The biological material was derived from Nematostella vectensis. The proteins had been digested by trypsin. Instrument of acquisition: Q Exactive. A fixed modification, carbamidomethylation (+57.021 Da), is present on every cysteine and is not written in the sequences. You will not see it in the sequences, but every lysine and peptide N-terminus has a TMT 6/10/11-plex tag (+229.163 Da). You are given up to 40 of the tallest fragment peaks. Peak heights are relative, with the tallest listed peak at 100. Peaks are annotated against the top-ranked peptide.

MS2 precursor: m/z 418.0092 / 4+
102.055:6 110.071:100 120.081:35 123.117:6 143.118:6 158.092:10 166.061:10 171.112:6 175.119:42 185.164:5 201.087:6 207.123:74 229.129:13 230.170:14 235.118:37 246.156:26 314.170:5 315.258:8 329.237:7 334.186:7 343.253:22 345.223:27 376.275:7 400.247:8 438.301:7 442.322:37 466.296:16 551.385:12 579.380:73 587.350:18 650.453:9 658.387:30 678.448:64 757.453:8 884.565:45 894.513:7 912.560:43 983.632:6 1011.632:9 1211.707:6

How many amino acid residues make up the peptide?
A total of 13 residues.

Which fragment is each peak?
175.119 y1 +R; 246.156 y2 +A; 345.223 y3 +V; 587.350 y5 +EL; 658.387 y6 +A; 757.453 y7 +V; 894.513 y8 +H; 343.253 b1 +L; 442.322 b2 +V; 579.380 b3 +H; 678.448 b4 +V; 912.560 b6 +PH; 1011.632 b7 +V; 1211.707 b9 +AE; 158.092 y1-NH3; 229.129 y2-NH3; 315.258 a1; 551.385 a3; 650.453 a4; 884.565 a6; 983.632 a7; 143.118 int(VA-CO); 171.112 int(VA); 201.087 int(AE); 207.123 int(PH-CO); 235.118 int(PH); 314.170 int(AEL); 334.186 int(HVP); 102.055 Imm-E; 110.071 Imm-H; 230.170 cleaved tag

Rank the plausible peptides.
{"LVHVPHVAELVAR": 0.99}

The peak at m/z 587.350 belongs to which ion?
The peak at m/z 587.350 belongs to y5, i.e. the last 5 residues (ELVAR), charge 1+.

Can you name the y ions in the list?
y1, y2, y3, y5, y6, y7 and y8.

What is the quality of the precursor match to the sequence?
Calc. m/z 418.0082, error +2.3 ppm.